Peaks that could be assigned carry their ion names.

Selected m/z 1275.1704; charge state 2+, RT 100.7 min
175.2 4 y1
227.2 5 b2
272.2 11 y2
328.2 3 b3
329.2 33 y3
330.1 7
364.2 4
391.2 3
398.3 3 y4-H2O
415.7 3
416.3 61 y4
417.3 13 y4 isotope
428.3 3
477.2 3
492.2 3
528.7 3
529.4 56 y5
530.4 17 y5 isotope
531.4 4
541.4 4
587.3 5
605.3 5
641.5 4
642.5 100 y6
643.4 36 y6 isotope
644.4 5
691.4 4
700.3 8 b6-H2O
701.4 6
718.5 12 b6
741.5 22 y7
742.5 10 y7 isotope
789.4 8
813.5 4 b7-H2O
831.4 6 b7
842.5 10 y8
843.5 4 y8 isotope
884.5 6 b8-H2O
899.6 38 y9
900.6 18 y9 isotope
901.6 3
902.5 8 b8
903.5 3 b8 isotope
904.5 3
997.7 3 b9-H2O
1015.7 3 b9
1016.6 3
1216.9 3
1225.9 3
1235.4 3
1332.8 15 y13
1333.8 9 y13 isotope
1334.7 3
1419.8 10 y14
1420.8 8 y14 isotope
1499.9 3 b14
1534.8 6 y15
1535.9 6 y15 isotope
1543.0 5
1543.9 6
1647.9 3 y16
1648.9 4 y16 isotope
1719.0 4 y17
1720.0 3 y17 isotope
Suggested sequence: ILTFDQLALDSPKGC(triox)GTVLLSGPR (confidence 0.50); other (confidence 0.50)
Neutral mass: 2548.326 Da

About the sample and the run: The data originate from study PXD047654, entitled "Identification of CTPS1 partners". Taxon: Homo sapiens. Conditions of this sample: strain: HEK293T; material: cells; extract: GFP-Trap immunoprecipitate, on-bead tryptic digest. The digest was prepared with trypsin. The fragmentation method was HCD, and the measurements were made on Orbitrap Fusion. Low-resolution MS/MS; allow 0.5 m/z on fragment masses.